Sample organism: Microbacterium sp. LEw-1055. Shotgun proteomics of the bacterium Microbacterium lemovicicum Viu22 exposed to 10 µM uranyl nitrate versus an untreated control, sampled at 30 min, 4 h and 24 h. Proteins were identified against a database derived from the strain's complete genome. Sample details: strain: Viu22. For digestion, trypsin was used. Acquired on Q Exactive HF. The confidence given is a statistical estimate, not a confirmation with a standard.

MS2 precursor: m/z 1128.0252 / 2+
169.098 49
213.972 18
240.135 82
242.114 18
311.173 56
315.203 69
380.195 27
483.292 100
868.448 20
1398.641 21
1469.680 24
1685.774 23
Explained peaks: 315.203 (y3), 483.292 (y5), 868.448 (y9), 1398.641 (y15), 1469.680 (y16), 1685.774 (y18), 242.114 (b3-H2O), 169.098 (internal AP), 240.135 (internal APA), 311.173 (internal APAA)
Top hit: TSAPAAASEASADDAAAGQEPAPAK
Estimated probability: 90%
PTMs: none
Intensity explained: 91%
Bond coverage: 6 of 24
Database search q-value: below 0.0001
Order taken from the database: T1-A7, S8-E9, S11-A16, A17-E20, P21-A22, P23-K25